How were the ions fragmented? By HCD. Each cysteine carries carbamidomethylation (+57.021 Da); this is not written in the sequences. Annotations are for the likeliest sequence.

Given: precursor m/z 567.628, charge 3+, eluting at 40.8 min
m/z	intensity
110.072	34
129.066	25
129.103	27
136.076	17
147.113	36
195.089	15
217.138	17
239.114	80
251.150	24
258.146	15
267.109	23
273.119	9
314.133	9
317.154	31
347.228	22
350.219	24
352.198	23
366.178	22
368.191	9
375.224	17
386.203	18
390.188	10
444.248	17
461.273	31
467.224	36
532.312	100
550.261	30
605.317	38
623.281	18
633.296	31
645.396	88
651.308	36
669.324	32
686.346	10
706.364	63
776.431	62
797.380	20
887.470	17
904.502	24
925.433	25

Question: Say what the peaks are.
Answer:
mz,ion
110.072,immonium H
129.103,y(1)-18
147.113,y(1)
239.114,b(2)
251.150,int HL
258.146,y(5)-17^2+
273.119,int ANS
347.228,y(3)
352.198,b(3)
366.178,int HLD
386.203,int IANS
390.188,b(7)-18^2+
444.248,y(4)-17
461.273,y(4)
467.224,b(4)
532.312,y(5)
550.261,b(5)-18
645.396,y(6)
651.308,b(6)-18
669.324,b(6)
776.431,y(7)
797.380,b(7)
887.470,y(8)-17
904.502,y(8)
925.433,b(8)

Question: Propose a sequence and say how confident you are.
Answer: THLDTTQQMIANSLK, 0.99

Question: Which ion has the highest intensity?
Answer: That peak, m/z 532.312, is y(5): the last 5 residues (ANSLK), charge 1+.

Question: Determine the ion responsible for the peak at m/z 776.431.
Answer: The ion at m/z 776.431 is y(7), corresponding to the last 7 residues (MIANSLK), charge 1+.

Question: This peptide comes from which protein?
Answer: Dynactin subunit 2 (DCTN2, Q13561), residues 351 to 365.

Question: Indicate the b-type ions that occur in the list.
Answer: b2, b3, b4, b6, b7 and b8.